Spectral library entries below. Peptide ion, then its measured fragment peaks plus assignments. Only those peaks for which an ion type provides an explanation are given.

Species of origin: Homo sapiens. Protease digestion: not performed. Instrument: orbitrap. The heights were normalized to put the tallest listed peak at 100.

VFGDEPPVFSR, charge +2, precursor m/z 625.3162
moz=173.056 i=2 ann=internal-GD
moz=175.119 i=5 ann=y(1)
moz=219.150 i=44 ann=a(2)
moz=245.076 i=2 ann=internal-DE
moz=247.145 i=13 ann=b(2)
moz=262.151 i=2 ann=y(2)
moz=302.098 i=3 ann=internal-GDE
moz=304.170 i=2 ann=b(3)
moz=320.123 i=6 ann=internal-FGD
moz=409.218 i=3 ann=y(3)
moz=449.167 i=2 ann=internal-FGDE
moz=605.340 i=14 ann=y(5)
moz=684.388 i=2 ann=y(6)-H2O
moz=702.393 i=100 ann=y(6)
moz=813.421 i=3 ann=y(7)-H2O
moz=831.443 i=26 ann=y(7)
moz=946.461 i=4 ann=y(8)
moz=1003.487 i=60 ann=y(9)
moz=1150.552 i=2 ann=y(10)
Confidence: 0.99

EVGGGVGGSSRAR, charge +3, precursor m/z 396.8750
moz=84.045 i=3 ann=imm E-H2O
moz=87.056 i=2 ann=internal-GG-CO
moz=102.056 i=2 ann=a(1)
moz=112.087 i=1 ann=imm R-NH3
moz=115.051 i=2 ann=internal-GG
moz=175.120 i=5 ann=y(1)
moz=201.124 i=16 ann=a(2)
moz=211.108 i=6 ann=b(2)-H2O
moz=229.120 i=1 ann=b(2)
moz=246.156 i=1 ann=y(2)
moz=268.130 i=2 ann=b(3)-H2O
moz=271.140 i=1 ann=internal-VGGG
moz=325.150 i=2 ann=b(4)-H2O
moz=382.173 i=2 ann=b(5)-H2O
moz=559.296 i=1 ann=y(5)-NH3
moz=616.316 i=2 ann=y(6)-NH3
moz=633.343 i=3 ann=y(6)
moz=672.352 i=1 ann=y(7)-H2O
moz=673.339 i=10 ann=y(7)-NH3
moz=690.364 i=47 ann=y(7)
moz=789.431 i=10 ann=y(8)
moz=846.455 i=23 ann=y(9)
moz=903.476 i=15 ann=y(10)
moz=942.484 i=4 ann=y(11)-H2O
moz=960.497 i=100 ann=y(11)
moz=1059.573 i=4 ann=y(12)
Confidence: 0.99